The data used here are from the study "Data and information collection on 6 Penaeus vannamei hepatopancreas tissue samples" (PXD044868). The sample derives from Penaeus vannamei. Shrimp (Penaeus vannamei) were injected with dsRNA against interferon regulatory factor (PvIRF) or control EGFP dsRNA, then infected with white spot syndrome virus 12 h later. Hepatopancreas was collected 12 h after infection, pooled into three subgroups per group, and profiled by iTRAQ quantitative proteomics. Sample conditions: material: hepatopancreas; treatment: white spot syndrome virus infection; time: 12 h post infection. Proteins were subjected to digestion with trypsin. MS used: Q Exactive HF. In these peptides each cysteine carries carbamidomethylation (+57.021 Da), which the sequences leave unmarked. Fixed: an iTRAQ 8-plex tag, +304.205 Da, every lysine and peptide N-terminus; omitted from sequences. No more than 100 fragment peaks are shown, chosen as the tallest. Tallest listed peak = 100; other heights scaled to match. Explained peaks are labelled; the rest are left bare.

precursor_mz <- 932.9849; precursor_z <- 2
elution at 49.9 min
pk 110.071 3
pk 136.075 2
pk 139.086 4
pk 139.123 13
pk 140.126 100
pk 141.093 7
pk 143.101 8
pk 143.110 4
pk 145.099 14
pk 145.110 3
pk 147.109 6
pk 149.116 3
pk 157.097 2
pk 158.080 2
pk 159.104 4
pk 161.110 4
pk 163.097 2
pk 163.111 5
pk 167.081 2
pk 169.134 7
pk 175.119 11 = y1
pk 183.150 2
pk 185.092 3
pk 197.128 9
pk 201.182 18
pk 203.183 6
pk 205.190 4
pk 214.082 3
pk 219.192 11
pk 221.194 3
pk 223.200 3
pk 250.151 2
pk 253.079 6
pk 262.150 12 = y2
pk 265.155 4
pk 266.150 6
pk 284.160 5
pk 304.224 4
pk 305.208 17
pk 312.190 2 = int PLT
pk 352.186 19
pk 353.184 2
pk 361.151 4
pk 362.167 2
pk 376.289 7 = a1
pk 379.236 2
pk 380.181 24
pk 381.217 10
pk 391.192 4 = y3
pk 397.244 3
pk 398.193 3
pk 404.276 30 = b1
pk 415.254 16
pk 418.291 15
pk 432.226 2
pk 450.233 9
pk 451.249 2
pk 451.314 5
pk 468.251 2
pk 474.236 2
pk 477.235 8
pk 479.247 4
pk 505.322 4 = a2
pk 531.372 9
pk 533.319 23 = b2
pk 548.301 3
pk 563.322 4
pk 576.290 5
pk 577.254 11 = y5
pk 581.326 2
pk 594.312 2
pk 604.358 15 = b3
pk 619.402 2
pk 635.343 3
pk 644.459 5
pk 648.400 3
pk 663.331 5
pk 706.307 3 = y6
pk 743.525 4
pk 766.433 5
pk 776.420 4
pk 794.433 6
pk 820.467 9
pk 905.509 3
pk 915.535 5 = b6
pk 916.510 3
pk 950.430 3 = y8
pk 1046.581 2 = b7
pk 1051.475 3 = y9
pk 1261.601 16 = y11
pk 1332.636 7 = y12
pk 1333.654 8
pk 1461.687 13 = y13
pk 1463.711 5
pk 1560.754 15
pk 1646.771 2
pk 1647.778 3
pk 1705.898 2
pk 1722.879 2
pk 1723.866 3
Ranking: {"VEAPLTMIEGEESR": "very strong"}
Theoretical neutral mass: 1863.9555 Da
Precursor mass error: -0.1 ppm
Matched intensity: 24%
Cleavage: one end was not made by the enzyme